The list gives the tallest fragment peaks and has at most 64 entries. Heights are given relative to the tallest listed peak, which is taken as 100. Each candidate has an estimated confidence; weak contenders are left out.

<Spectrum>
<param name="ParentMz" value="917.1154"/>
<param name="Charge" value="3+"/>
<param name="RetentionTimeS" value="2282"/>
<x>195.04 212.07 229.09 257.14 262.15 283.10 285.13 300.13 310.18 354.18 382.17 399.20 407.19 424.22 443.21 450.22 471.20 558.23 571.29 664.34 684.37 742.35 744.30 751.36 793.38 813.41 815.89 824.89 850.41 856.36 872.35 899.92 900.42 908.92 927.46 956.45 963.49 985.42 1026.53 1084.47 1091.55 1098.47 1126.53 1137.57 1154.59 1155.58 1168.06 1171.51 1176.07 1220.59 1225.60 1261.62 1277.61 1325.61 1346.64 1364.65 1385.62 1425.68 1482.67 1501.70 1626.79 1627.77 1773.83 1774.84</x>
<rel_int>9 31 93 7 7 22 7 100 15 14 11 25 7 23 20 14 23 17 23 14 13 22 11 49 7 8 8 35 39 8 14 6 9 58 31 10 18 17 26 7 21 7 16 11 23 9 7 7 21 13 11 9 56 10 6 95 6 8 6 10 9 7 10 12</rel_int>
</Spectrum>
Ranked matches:
- NNAVVGNIGHFDDEIQVNELFNYK 0.99
PTMs: none
Monoisotopic mass: 2748.3144 Da
Bonds covered: 15 of 23
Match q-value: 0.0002
Residues whose order the peaks leave open: G6-H10, D12-E14, Y23-K24
Fragment assignments: {"310.18": "y2", "424.22": "y3", "571.29": "y4", "684.37": "y5", "813.41": "y6", "927.46": "y7", "1026.53": "y8", "1154.59": "y9", "1626.79": "y13", "1773.83": "y14", "1126.53": "y19++", "1176.07": "y20++", "1225.60": "y21++", "229.09": "b2", "300.13": "b3", "399.20": "b4", "1482.67": "b14", "1220.59": "b22++", "407.19": "y3-NH3", "1137.57": "y9-NH3", "212.07": "b2-NH3", "283.10": "b3-NH3", "382.17": "b4-NH3", "257.14": "internal-HF-CO", "285.13": "internal-HF", "1774.84": "y14 isotope"}

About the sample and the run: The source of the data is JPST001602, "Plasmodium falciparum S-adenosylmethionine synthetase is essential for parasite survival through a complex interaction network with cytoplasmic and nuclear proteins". Conditions of this sample: organism: Plasmodium falciparum; strain: NF54; extract: streptavidin pull-down of biotinylated proteins; method: nanoLC-MS/MS Orbitrap Exploris 480 DDA positive mode. Peptides were generated by digestion with trypsin. Peptide fragmentation: HCD.